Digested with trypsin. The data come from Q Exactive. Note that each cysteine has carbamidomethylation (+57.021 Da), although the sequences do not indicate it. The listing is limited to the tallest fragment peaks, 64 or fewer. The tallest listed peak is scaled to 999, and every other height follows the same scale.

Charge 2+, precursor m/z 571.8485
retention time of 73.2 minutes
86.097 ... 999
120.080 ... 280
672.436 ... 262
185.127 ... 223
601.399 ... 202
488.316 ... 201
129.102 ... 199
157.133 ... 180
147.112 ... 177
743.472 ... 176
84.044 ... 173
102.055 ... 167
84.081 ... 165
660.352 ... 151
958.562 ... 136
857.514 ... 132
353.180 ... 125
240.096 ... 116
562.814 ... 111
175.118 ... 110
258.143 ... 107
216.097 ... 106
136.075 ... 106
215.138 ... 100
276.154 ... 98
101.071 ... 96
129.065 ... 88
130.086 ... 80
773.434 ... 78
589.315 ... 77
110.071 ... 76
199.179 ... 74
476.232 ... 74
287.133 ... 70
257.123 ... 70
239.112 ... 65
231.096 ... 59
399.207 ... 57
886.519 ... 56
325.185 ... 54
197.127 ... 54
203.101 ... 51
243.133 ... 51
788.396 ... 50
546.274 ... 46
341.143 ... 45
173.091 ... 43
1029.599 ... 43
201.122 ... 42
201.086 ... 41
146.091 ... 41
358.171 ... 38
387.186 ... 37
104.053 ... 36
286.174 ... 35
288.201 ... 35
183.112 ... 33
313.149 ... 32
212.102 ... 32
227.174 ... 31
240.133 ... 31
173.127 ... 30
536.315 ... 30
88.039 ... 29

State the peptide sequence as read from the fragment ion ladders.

Charge 2+ and m/z 571.8485 put the neutral mass of the precursor at 1141.682 Da.

y ions read from the C-terminal end; the starting point is water plus a proton (19.018):
y1 175.118: +156.100 = R
y2 288.201: +113.083 = L/I
y4 488.316: +200.115 = possibly L/I + S, or T + V
y5 601.399: +113.083 = L/I
y6 672.436: +71.037 = A
y7 743.472: +71.036 = A
y8 857.514: +114.042 = N
y9 958.562: +101.048 = T
y10 1029.599: +71.037 = A
Subtract the last y ion from the whole peptide (MH+): 113.09 = L/I

b ladder, starting at 1.007 for a proton, read from the N-terminus:
b2 185.127: +184.120 = possibly A + L/I
b3 286.174: +101.047 = T

Combined: LATNAAL<200.115>LR. These steps give only the mass of each gap. L = Leu or Ile.

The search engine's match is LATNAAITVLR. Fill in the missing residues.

The gap of 200.115 is TV, calculated 200.116.
Total: 1141.682 Da calculated, 1141.682 Da from the precursor.

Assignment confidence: 99%
Fragment assignments:
mz,ion
86.097,L/I immonium
157.133,a2
173.091,internal AT
173.127,internal TV-28
175.118,y1
183.112,internal TV-18
185.127,b2
197.127,internal IT-18
201.122,internal TV
215.138,internal IT
216.097,internal TN
286.174,b3
287.133,internal ATN
288.201,y2
358.171,internal ATNA
488.316,y4
601.399,y5
672.436,y6
743.472,y7
857.514,y8
958.562,y9
1029.599,y10
Apparently also in the isolation window: QQLLALAEEK (2+), giving y1 147.112, b2 257.123, y2 276.154, y4 476.232, y5 589.315, y6 660.352, y7 773.434, y8 886.519